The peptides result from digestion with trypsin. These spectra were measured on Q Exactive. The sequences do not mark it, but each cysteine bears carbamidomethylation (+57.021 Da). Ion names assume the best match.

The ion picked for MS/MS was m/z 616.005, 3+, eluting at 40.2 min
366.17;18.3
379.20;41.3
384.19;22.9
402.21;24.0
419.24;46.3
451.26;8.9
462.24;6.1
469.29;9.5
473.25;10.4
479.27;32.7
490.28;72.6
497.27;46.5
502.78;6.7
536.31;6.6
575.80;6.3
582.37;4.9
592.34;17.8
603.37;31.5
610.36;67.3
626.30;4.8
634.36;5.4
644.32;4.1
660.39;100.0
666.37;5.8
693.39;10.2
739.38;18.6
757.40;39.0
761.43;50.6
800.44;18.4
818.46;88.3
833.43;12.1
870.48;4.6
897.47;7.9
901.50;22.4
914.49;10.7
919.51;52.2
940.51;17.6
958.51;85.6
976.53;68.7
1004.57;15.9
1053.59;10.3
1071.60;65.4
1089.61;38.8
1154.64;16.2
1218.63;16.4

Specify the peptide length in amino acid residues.
Its length is 18 residues.

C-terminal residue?
R, that is, arginine.

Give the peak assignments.
y3 (419.24) | y4 (490.28) | y5 (603.37) | y6 (660.39) | y7 (761.43) | y8 (818.46) | y9 (919.51) | y10 (976.53) | y11 (1089.61) | b5 (497.27) | b6 (610.36) | b7 (757.40) | b8 (870.48) | y3-NH3 (402.21) | y8-H2O (800.44) | y9-H2O (901.50) | y9-H2O^2+ (451.26) | y10-H2O (958.51) | y11-H2O (1071.60) | y11-H2O^2+ (536.31) | y12-H2O (1218.63) | y13-H2O^2+ (666.37) | b5-H2O (479.27) | b6-H2O (592.34) | b7-CH4SO (693.39) | b7-H2O (739.38) | a6 (582.37)

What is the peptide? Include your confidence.
PNATIIM[Oxidation]LGTGTGIAPFR
ID confidence: 99%
Next best: none

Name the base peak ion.
The signal at m/z 660.39 corresponds to y6, namely the last 6 residues (GIAPFR), charge 1+.